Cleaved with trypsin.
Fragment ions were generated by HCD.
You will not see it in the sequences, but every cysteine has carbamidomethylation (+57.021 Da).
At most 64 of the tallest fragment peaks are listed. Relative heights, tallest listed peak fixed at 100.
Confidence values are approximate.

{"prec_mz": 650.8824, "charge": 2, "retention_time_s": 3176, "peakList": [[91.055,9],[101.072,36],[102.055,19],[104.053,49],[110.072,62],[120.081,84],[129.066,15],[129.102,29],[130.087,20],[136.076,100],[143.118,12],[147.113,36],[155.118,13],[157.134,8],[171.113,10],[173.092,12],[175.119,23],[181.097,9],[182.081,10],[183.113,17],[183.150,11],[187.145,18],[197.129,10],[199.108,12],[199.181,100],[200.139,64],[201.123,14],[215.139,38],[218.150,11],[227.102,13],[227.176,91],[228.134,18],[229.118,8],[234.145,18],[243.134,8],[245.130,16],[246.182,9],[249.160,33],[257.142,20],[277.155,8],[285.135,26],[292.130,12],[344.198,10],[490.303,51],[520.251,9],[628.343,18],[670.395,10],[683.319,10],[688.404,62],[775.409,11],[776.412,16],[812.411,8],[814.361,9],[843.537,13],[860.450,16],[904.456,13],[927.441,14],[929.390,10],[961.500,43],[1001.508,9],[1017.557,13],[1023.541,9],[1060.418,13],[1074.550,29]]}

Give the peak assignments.
147.11 → y_1 +K
246.18 → y_2 +V
490.30 → y_4 +PF
688.40 → y_6 +PT
860.45 → y_8 +GD
961.50 → y_9 +T
227.18 → b_2 +LL
129.10 → y_1-H2O
130.09 → y_1-NH3
670.40 → y_6-H2O
199.18 → a_2
344.20 → internal-PFV
120.08 → Imm-F

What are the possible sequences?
{"LLITGDPTPFVK": "99%"}

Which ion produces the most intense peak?
The peak at m/z 199.181 is a_2: the first 2 residues (LL), charge 1+, minus CO.

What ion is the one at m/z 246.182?
The ion at m/z 246.182 is y_2, corresponding to the last 2 residues (VK), charge 1+.

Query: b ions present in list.
b2.